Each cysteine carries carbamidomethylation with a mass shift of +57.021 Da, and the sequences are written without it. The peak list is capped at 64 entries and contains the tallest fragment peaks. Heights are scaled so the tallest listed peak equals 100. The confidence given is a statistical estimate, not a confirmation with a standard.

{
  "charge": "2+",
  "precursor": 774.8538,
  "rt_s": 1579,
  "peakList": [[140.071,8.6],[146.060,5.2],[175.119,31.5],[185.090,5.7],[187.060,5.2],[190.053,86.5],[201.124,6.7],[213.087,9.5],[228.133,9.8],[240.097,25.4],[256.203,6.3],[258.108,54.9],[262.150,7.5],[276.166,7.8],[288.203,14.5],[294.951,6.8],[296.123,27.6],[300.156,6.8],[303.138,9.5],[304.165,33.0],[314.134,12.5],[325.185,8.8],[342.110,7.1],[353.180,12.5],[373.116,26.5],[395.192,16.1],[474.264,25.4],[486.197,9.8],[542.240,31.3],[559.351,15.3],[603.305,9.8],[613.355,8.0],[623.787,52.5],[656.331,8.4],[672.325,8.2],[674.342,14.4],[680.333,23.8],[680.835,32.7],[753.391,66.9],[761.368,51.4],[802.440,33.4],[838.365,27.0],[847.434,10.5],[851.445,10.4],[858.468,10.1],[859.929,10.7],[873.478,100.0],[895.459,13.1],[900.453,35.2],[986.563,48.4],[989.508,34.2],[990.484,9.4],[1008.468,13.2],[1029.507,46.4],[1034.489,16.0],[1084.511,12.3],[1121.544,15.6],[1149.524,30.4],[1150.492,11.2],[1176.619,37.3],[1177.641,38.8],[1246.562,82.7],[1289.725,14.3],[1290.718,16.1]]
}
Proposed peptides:
- [Acetyl]-M[Oxidation]LPDCLSAEGELR: 99%
Modifications: acetylation on the N-terminus and oxidation on M1
Elemental formula: C63H105N17O24S2
Calculated mass: 1547.6960 Da
Precursor mass error: -1.9 ppm
From protein: Mitochondrial coenzyme A diphosphatase NUDT8 (NUDT8, Q8WV74)
Neutral mass: 1547.693 Da
Order not fixed by the main ion series: C5-L6, G10-E11
Matched peaks: y1 (175.12); y2 (288.20); y4 (474.26); y5 (603.31); y6 (674.34); y7 (761.37); y9 (1034.49); y10 (1149.52); y11 (1246.56); y11(2+) (623.79); y12(2+) (680.33); b1 (190.05); b2 (303.14); y6-18 (656.33); internal AEG-18 (240.10); internal AEG (258.11); internal GEL (300.16); internal PDC (373.12); internal LPDC (486.20); y12(2+)+i (680.84)

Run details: Species of origin: Homo sapiens. Sample details: run type: fraction series; strain: Jurkat; material: cell lysate; extract: ubiquitinated peptides (COFRADIC enrichment); method: Q Exactive. Cleavage enzyme: trypsin. Which fragmentation method? HCD.